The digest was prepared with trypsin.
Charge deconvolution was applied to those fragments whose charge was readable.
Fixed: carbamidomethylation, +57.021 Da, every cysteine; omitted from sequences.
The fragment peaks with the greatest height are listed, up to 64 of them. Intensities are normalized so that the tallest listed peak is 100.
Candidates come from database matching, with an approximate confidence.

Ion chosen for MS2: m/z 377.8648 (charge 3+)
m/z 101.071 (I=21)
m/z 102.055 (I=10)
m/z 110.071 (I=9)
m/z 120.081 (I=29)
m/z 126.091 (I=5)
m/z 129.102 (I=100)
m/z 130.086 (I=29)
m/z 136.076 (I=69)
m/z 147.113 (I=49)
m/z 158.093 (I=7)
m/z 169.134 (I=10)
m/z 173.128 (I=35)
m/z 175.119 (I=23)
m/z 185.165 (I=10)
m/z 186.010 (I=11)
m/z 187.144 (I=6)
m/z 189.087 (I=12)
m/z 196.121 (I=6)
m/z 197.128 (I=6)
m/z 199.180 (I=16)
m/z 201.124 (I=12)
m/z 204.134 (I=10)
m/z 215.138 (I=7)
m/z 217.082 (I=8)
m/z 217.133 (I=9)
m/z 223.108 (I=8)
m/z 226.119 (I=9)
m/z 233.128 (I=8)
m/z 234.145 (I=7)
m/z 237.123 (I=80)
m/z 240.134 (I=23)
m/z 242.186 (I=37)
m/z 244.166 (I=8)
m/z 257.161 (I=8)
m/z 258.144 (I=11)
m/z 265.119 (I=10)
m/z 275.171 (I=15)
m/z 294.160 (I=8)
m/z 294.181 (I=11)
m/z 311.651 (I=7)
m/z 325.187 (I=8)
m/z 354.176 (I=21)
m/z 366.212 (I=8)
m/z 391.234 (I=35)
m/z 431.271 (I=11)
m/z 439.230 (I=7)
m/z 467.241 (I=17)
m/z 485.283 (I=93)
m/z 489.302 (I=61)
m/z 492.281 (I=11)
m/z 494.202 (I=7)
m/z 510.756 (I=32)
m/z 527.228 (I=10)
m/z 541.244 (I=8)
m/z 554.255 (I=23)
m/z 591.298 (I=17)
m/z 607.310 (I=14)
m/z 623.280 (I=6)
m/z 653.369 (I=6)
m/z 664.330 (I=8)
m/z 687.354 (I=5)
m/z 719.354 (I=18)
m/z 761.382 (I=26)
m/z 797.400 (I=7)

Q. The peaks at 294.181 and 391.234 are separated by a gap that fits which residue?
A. With a residue mass of 97.053, proline (P) matches the gap of 97.053.

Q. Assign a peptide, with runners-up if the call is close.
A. QKNPGDTPFK
Certainty: 99%

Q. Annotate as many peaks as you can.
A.
- 129.10: y1-18
- 147.11: y1
- 391.23: y3
- 120.08: b2-18(2+)
- 130.09: y1-17
- 761.38: y7
- 240.13: b2-17
- 354.18: b3-17
- 101.07: a1
- 607.31: y5
- 492.28: y4
- 294.18: y2
- 226.12: b4-17(2+)
- 257.16: b2
- 664.33: y6
- 311.65: b6-18(2+)
- 196.12: y3(2+)
- 623.28: b6-17

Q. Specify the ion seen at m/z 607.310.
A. The peak at m/z 607.310 is the ion y5, which here means the last 5 residues (DTPFK), charge 1+.

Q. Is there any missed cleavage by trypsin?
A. 1, after K2.

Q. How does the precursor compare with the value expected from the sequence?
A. Calc. m/z 377.8646, error +0.5 ppm.

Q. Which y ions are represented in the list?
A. y1, y2, y3, y4, y5, y6 and y7.